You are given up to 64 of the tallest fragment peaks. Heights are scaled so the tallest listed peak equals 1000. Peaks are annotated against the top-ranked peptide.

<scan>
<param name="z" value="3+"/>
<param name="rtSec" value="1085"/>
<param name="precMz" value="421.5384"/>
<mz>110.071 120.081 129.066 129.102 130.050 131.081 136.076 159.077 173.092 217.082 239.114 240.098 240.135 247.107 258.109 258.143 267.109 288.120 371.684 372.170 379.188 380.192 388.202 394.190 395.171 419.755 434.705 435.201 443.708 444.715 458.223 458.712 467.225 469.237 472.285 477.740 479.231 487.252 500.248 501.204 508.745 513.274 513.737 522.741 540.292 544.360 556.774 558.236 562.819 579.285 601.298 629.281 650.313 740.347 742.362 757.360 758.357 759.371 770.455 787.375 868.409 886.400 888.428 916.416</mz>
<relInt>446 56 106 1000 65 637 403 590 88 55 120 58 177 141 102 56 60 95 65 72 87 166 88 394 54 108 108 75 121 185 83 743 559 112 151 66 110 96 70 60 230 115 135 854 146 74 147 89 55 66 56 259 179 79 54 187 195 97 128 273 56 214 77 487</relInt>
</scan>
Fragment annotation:
b2 +SA	159.077
b3 +E	288.120
b5 +KA	487.252
b6 +Y	650.313
b7 +H	787.375
b7++	394.190
b8 +E	916.416
b8++	458.712
b9++ +Q	522.741
b10++ +L	579.285
y4-H2O	458.223
b5-H2O	469.237
b9-H2O++	513.737
a2	131.081
a8	888.428
int(HE-CO)	239.114
int(EQ-H2O)	240.098
int(EK-H2O)	240.135
int(EQ)	258.109
int(EK)	258.143
int(HE)	267.109
immonium H	110.071
immonium Y	136.076
Peptide call: SAEKAYHEQLS (firm)
Chemical formula: C54H83N15O20
Intensity explained: 52%
Bonds covered: 8 of 10

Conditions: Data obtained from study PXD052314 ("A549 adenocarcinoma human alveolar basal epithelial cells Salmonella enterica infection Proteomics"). Species in the dataset: Escherichia coli and Homo sapiens. Experimental condition: strain: A549; material: cells. Protease treatment was omitted before the peptides were measured. Instrument and fragmentation method: Orbitrap Exploris 480, HCD.